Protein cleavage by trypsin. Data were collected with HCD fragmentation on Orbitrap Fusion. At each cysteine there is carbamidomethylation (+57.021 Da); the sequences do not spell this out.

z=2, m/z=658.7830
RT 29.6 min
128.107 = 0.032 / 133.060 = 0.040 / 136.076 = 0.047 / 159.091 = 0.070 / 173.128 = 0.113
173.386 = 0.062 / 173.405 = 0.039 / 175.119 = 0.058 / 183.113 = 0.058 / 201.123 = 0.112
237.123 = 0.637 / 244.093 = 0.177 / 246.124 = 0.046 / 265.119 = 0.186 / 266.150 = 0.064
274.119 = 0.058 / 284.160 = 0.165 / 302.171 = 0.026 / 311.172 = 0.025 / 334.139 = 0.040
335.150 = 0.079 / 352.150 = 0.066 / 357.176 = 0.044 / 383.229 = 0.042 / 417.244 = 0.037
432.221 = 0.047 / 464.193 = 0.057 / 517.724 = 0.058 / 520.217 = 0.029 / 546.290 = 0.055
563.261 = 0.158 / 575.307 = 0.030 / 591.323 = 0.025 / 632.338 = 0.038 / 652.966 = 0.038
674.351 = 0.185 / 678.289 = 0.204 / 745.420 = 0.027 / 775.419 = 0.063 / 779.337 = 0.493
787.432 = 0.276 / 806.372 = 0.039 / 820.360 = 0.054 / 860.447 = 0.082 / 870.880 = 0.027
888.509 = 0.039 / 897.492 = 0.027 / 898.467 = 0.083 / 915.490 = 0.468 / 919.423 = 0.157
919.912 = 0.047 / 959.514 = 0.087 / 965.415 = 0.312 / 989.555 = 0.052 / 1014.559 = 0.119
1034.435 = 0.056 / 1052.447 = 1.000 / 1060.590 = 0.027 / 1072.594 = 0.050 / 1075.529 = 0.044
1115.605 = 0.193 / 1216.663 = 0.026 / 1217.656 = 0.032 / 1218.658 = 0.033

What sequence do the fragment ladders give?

With a charge of 2+, the precursor at m/z 658.7830 amounts to 1315.551 Da as a neutral molecule.

y series read C-terminus first; origin at water plus a proton (19.018):
y1 175.119: +156.101 = R
y2 335.150: +160.031 = C(+57.02)
y3 464.193: +129.043 = E
y4 563.261: +99.068 = V
y5 678.289: +115.028 = D
y6 779.337: +101.048 = T
y7 965.415: +186.078 = W
y8 1052.447: +87.032 = S
From the last y ion to the intact peptide (MH+): 264.11 = a mass that would fit T + Y

Series: b; read from: N-terminus; start: a proton (1.007):
b2 265.119: +264.112 = a mass that would fit T + Y
b3 352.150: +87.031 = S

Result: {264.112}SWTDVECR, incomplete where a mass is shown.

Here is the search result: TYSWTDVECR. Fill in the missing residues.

TY accounts for the 264.112 gap (calc. 264.111).
The peptide's calculated mass is 1315.550 Da.

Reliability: 99%
Fragment annotation: y1 175.12, y2 335.15, y3 464.19, y4 563.26, y5 678.29, y6 779.34, y7 965.42, y8 1052.45, b2 265.12, b3 352.15, y8-H2O 1034.44, y8-H2O 2+ 517.72, b3-H2O 334.14, b4-H2O 520.22, a2 237.12, internal SW-CO 246.12, internal SW 274.12, Imm-Y 136.08, Imm-W 159.09